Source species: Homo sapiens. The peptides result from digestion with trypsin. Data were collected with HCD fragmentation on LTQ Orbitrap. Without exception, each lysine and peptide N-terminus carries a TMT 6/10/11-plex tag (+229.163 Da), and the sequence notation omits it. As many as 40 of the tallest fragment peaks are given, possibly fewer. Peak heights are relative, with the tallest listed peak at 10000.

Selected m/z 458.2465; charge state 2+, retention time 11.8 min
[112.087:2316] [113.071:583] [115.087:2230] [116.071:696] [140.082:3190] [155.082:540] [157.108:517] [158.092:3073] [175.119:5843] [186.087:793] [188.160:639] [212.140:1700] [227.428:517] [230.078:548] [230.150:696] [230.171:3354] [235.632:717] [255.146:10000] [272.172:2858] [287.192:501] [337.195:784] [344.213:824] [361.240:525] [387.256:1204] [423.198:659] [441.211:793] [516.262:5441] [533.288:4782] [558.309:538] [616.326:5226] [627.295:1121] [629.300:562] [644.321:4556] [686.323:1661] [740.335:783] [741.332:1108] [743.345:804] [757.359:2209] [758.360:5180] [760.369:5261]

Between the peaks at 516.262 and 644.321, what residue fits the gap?
Measured gap 128.059 versus residue mass 128.059: a match to glutamine (Q).

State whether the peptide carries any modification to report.
Modifications to report: none.

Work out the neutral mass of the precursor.
Neutral mass = 2 × (m/z − 1.00728) = 914.478 Da.

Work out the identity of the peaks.
y(1) 175.119
y(2) 272.172
y(6) 629.300
b(1) 287.192
b(2) 344.213
b(4) 516.262
b(5) 644.321
y(1)-H2O 157.108
y(1)-NH3 158.092
y(2)-NH3 255.146
b(5)-NH3 627.295
a(5) 616.326
int GQ 186.087
int GDG 230.078
imm(R-NH3) 112.087
whole tag 230.171

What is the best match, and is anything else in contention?
- GGDGQPR (95%)

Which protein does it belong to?
Tudor domain-containing protein 3 (TDRD3, Q9H7E2), residues 628 to 634.

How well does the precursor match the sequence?
The m/z should be 458.2459 in theory, so the error is +1.3 ppm.